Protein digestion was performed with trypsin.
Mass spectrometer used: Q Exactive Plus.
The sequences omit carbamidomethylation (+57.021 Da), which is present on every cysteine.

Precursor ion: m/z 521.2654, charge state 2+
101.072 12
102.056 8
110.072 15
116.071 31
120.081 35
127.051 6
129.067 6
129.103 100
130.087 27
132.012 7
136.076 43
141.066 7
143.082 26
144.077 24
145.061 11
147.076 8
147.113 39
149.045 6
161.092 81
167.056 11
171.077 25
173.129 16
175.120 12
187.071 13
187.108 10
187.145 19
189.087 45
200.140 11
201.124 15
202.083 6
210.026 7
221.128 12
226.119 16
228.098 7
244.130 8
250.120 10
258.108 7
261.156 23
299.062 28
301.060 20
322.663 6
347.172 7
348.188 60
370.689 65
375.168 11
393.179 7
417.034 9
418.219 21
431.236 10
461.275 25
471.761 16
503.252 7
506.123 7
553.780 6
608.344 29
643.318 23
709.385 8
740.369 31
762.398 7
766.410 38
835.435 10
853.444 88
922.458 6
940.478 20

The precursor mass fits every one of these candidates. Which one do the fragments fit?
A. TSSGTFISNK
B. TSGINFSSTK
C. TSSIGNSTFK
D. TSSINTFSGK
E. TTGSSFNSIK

A - TSSGTFISNK. Matched b and y ions: 10 for A, 4 for B, 5 for C, 6 for D and 5 for E.

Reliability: 99%
Peak identities: y1-H2O = 129.10, y8 = 853.44, a2 = 161.09, y3 = 348.19, b2 = 189.09, y1 = 147.11, y7 = 766.41, imm. F = 120.08, y5 = 608.34, y1-NH3 = 130.09, b2-H2O = 171.08, y4 = 461.28, y2 = 261.16, y8-H2O 2+ = 418.22, y9 = 940.48, IS-CO internal = 173.13, IS internal = 201.12, SG internal = 145.06, y8-H2O = 835.44, y6 = 709.39, y2-NH3 = 244.13, b3-H2O = 258.11, SGTF internal = 393.18, SG-H2O internal = 127.05, y9-H2O = 922.46, SN internal = 202.08